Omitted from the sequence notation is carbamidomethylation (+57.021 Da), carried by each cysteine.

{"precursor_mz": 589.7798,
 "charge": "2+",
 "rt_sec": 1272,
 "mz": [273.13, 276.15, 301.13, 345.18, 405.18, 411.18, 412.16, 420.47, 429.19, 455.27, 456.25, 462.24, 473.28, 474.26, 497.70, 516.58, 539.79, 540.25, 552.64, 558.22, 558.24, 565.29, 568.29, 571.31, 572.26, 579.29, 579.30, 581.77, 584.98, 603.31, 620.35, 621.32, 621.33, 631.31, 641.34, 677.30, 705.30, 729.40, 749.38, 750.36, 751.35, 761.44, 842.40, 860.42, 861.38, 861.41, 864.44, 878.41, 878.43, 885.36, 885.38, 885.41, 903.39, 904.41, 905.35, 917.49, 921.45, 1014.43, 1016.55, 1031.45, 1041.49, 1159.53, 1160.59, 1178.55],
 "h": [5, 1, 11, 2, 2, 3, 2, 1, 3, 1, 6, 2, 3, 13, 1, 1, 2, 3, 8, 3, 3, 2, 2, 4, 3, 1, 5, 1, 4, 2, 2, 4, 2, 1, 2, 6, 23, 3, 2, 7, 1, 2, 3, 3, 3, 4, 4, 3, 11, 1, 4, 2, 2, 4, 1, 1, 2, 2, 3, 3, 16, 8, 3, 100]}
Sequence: HYEEFPTQK
Estimated confidence: almost certain
Modifications: none | Monoisotopic mass: 1177.5404 Da | Intensity explained: 49% | Bonds covered: 5 of 8 | Protein match: Uncharacterized protein (D1631_16720, A0A3M7TK05) | Location: 47-55 | Species: Chryseobacterium nematophagum | Measured neutral mass: 1177.545 Da | Stretches of unproven order: P6-K9
Fragment assignments: 1178.55 precursor; 1041.49 y8; 878.43 y7; 301.13 b2; 456.25 y4-NH3; 273.13 a2; 861.41 y7-NH3; 473.28 y4; 860.42 y7-H2O; 620.35 y5; 749.38 y6; 412.16 b3-H2O; 1014.43 b8-H2O; 603.31 y5-NH3

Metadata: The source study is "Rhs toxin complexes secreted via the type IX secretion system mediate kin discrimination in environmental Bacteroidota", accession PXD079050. Derived from Chryseobacterium nematophagum. Enzyme: trypsin. Data were collected on timsTOF HT.